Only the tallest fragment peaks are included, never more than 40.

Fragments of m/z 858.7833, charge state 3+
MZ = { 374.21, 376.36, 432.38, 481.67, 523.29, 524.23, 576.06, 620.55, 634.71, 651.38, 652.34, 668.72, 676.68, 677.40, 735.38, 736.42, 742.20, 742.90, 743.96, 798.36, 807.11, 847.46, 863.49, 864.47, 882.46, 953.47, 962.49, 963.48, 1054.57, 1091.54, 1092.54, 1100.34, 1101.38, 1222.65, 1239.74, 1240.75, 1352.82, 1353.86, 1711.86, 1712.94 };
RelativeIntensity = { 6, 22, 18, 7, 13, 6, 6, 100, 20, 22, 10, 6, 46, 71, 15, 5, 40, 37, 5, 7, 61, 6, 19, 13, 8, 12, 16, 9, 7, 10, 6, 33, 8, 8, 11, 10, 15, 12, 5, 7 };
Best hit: [TMT6plex]-NDLYFATNALMEVPDQFK[TMT6plex] - very high
Mods: a TMT 6/10/11-plex tag on the N-terminus and a TMT 6/10/11-plex tag on K18; Mass error: +1.5 ppm; Bond coverage: 12 of 17; Protein match: E3 ubiquitin-protein ligase RGLG4 (PAPYR_10711, A0ABQ8U5C4); Neutral mass: 2573.328 Da
Peak annotations: 376.36 y1 | 432.38 y5²⁺ | 481.67 y6²⁺ | 523.29 y2 | 524.23 y2+i | 620.55 b9²⁺ | 651.38 y3 | 652.34 y3+i | 676.68 b10²⁺ | 735.38 b4 | 736.42 b4+i | 742.20 b11²⁺ | 807.11 b12²⁺ | 863.49 y5 | 882.46 b5 | 953.47 b6 | 962.49 y6 | 963.48 y6+i | 1054.57 b7 | 1091.54 y7 | 1092.54 y7+i | 1100.34 b17²⁺ | 1222.65 y8 | 1239.74 b9 | 1240.75 b9+i | 1352.82 b10 | 1353.86 b10+i | 1711.86 b13 | 1712.94 b13+i

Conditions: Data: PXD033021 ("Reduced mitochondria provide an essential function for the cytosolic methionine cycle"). Taxon: Paratrimastix pyriformis. Recorded for this sample: material: cells; tmt channels: differential centrifugation subcellular fractions (LOPIT). The protease here was trypsin. Measured on Orbitrap Fusion (CID). The fragment scans are low resolution (about ±0.5 m/z).